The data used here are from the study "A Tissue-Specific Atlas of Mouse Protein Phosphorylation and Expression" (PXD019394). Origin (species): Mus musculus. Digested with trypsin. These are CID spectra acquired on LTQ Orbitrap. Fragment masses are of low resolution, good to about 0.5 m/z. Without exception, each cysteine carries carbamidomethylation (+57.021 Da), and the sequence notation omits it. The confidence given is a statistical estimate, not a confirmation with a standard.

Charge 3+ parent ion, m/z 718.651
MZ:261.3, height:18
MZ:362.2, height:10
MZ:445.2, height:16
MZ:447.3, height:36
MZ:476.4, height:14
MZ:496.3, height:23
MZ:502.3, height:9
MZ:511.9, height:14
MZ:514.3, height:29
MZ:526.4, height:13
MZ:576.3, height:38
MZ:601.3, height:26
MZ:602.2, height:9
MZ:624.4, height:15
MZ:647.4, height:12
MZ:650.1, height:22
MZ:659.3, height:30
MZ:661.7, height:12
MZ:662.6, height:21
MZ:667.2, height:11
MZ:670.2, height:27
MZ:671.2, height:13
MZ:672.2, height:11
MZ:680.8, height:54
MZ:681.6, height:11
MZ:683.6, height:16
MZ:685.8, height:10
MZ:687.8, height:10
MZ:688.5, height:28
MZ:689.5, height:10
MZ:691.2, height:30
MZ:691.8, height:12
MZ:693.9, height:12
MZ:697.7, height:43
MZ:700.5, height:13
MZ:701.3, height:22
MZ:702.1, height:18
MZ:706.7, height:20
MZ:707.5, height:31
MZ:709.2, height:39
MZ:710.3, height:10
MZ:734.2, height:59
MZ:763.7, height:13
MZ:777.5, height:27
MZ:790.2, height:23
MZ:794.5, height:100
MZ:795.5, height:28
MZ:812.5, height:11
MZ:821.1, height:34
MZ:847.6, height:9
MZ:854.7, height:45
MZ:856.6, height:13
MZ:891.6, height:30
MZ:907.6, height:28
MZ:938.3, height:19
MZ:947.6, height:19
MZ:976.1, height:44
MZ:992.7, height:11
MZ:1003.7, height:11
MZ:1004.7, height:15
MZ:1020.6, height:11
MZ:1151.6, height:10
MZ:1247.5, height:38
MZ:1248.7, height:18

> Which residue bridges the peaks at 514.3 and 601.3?
Gap: 87.0 | Match: serine (S) | Residue mass: 87.0

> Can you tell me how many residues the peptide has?
It has 20 residues.

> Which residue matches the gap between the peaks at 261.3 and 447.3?
The gap comes to 186.0. The residue that fits is tryptophan (W), residue mass 186.1.

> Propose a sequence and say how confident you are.
SPESLSSPAM[Oxidation]EDLAM[Oxidation]EWGGK (secure, 99%)

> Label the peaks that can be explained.
y3 261.3
y6 2+ 362.2
y4 447.3
b5-H2O 496.3
b10 2+ 502.3
y9 2+ 511.9
b5 514.3
y5 576.3
b6 601.3
b6 M+1 602.2
b12 2+ 624.4
y11 2+ 650.1
b13 2+ 680.8
b14-H2O 2+ 707.5
y13 2+ 734.2
y14 2+ or y7-NH3 777.5
b15 2+ 790.2
y7 794.5
y7 M+1 795.5
y15 2+ 821.1
b16 2+ 854.7
b9 856.6
y8 907.6
b17 2+ 947.6
b18 2+ 976.1
b19 2+ 1004.7
y10 1151.6
b12 1247.5
b12 M+1 1248.7

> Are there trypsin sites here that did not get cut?
No missed sites.

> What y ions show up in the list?
y3, y4, y5, y6, y7, y8, y9, y10, y11, y13 and y15.